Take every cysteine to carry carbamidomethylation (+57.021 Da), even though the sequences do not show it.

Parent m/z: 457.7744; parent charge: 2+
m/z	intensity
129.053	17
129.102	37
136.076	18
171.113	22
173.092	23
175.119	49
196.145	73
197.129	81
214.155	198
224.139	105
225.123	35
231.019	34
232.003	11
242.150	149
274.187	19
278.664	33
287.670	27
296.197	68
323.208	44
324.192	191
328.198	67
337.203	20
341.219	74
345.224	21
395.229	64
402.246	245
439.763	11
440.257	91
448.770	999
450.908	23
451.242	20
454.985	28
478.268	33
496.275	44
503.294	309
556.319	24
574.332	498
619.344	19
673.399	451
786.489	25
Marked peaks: 175.119 -> y1, 274.187 -> y2, 345.224 -> y3, 402.246 -> y4, 503.294 -> y5, 574.332 -> y6, 287.670 -> y6++, 673.399 -> y7, 337.203 -> y7++, 786.489 -> y8, 242.150 -> b2, 341.219 -> b3, 328.198 -> y3-NH3, 556.319 -> y6-H2O, 278.664 -> y6-H2O++, 224.139 -> b2-H2O, 225.123 -> b2-NH3, 323.208 -> b3-H2O, 324.192 -> b3-NH3, 395.229 -> b4-NH3, 496.275 -> b5-NH3, 214.155 -> a2, 448.770 -> parent-H2O++, 171.113 -> int. VA, 173.092 -> int. AT
Call: QLVATGAVR 99%
PTMs: none
Molecular formula: C39H71N13O12
Monoisotopic mass: 913.5345 Da
Precursor mass error: -0.3 ppm
Backbone bonds with an ion: 8 of 8
Organism: Homo sapiens
Residues whose order the peaks leave open: none

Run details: Biological source: Homo sapiens. Ion dissociation was performed by HCD.